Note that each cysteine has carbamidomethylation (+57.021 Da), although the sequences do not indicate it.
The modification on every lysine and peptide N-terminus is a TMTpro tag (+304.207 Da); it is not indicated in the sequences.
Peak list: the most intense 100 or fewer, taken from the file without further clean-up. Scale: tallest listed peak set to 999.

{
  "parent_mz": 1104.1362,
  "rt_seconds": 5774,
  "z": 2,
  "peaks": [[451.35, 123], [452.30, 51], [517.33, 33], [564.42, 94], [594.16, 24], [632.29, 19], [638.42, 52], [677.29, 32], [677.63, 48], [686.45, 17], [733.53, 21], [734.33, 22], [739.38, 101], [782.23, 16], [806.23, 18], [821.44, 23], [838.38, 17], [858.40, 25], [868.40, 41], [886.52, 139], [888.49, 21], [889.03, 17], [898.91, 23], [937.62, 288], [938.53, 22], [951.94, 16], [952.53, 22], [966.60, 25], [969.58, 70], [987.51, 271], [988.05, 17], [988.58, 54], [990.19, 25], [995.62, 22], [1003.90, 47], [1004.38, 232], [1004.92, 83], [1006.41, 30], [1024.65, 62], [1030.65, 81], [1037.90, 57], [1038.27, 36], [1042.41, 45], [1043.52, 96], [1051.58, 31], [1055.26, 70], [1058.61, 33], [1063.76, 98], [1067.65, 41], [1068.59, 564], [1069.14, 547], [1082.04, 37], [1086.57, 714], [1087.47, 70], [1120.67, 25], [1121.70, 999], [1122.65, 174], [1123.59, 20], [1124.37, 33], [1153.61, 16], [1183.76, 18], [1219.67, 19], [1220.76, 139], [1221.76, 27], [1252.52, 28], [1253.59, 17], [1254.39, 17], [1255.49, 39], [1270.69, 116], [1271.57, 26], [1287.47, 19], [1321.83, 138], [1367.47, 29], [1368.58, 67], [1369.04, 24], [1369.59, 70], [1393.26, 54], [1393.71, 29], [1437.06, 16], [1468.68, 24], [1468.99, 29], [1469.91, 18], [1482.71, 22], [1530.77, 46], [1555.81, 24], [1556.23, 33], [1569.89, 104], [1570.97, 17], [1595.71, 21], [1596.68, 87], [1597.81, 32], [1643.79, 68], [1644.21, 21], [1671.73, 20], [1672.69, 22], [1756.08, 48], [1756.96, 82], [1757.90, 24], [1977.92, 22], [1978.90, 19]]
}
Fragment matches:
* 451.35 = y1
* 564.42 = y2
* 677.63 = y3
* 937.62 = y5
* 1024.65 = y6
* 1121.70 = y7
* 1220.76 = y8
* 1321.83 = y9
* 1468.99 = y10
* 1569.89 = y11
* 1756.08 = y13
* 452.30 = b1
* 638.42 = b3
* 739.38 = b4
* 886.52 = b5
* 987.51 = b6
* 1086.57 = b7
* 1270.69 = b9
* 1530.77 = b11
* 1643.79 = b12
* 1756.96 = b13
* 868.40 = b5-H2O
* 969.58 = b6-H2O
* 1068.59 = b7-H2O
* 858.40 = a5
* 1058.61 = a7
* 938.53 = y5 isotope
* 1087.47 = b7 isotope
* 1122.65 = y7 isotope
* 1221.76 = y8 isotope
* 1271.57 = b9 isotope
* 1469.91 = y10 isotope
* 1570.97 = y11 isotope
* 1757.90 = b13 isotope
ID: FGETFTVPSPYILK
Match confidence: 99%
PTMs: only the fixed ones; Formula: C94[13C]14H165N17[15N]4O27; Precursor mass error: +2.0 ppm; Explained intensity: 62%; Bonds covered: 11 of 13; Species: Streptomyces formicae; Observed mass: 2206.258 Da

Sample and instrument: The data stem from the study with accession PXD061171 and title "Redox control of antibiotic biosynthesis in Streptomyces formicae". Species sampled: Streptomyces formicae. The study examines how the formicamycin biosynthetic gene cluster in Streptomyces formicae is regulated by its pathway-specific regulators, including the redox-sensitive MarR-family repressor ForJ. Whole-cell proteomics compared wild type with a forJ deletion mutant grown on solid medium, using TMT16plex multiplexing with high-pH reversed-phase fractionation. Sample conditions: material: whole-cell biomass; medium: SFM agar; time: 5 days growth. The enzyme used for digestion was trypsin. Which instrument and fragmentation? Orbitrap Eclipse and CID. The fragment scans are low resolution (about ±0.5 m/z).